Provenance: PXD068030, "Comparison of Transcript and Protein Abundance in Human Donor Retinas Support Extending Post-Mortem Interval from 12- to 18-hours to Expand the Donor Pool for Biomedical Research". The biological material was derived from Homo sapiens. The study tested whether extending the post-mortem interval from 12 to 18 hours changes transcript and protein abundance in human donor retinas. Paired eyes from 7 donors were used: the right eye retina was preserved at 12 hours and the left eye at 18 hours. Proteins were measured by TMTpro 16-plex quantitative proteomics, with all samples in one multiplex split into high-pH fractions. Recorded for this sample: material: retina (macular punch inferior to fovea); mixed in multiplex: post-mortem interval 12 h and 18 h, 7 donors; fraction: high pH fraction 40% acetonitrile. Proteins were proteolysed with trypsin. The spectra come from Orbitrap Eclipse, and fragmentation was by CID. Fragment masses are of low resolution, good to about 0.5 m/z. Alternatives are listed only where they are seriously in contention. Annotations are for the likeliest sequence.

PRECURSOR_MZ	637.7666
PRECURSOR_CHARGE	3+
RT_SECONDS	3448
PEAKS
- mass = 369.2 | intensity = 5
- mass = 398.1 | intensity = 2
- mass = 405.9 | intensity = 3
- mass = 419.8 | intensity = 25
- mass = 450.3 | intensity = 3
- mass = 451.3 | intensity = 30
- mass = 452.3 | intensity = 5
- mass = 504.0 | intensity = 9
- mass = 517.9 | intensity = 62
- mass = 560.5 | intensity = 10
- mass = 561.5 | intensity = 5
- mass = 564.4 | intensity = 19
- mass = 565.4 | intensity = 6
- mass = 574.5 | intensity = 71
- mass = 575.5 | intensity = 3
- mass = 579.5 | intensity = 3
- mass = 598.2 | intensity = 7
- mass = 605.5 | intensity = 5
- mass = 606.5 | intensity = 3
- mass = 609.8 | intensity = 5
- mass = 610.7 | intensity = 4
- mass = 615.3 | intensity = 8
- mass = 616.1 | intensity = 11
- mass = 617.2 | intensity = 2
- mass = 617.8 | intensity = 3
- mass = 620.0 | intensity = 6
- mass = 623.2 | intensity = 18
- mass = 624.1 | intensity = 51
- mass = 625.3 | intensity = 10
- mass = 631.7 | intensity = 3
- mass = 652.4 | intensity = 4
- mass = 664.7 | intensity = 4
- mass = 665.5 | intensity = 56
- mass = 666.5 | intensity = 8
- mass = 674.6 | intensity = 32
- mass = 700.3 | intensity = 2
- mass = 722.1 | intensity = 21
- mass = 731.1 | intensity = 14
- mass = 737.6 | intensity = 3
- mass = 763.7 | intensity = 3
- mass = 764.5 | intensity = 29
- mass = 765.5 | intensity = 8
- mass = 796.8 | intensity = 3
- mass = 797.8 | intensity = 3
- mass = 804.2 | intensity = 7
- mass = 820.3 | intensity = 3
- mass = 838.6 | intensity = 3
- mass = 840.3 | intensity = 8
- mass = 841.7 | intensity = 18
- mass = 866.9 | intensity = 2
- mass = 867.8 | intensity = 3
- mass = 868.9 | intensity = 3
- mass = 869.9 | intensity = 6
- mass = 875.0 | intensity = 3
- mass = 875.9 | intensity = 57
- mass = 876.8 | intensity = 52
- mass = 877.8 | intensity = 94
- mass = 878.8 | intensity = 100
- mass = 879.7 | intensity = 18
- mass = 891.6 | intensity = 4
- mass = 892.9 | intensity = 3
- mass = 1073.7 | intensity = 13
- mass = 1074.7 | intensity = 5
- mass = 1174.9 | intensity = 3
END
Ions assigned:
- 451.3: y1 +K[TMTpro]
- 564.4: y2 +L
- 665.5: y3 +T
- 764.5: y4 +V
- 877.8: y5 +I
- 1073.7: y7 +PV
- 1174.9: y8 +T
- 737.6: b1 +[TMTpro]-K[TMTpro]
- 838.6: b2 +T
- 419.8: b2++
- 517.9: b4++ +PV
- 574.5: b5++ +I
- 624.1: b6++ +V
- 674.6: b7++ +T
- 731.1: b8++ +L
- 722.1: b8-H2O++
- 452.3: y1 13C
- 666.5: y3 13C
- 765.5: y4 13C
- 1074.7: y7 13C
Peptide call: [TMTpro]-K[TMTpro]TPVIVTLK[TMTpro]
Probability: 0.99
Mods: a TMTpro tag on the N-terminus, a TMTpro tag on K1 and a TMTpro tag on K9
Precursor error: +1.5 ppm
Share of listed intensity explained: 56%
Backbone bonds with an ion: 7 of 8
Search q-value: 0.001
Source protein: Hypoxia up-regulated protein 1 (HYOU1, Q9Y4L1)
Protein positions: 67-75
Organism: Homo sapiens
Observed mass: 1910.278 Da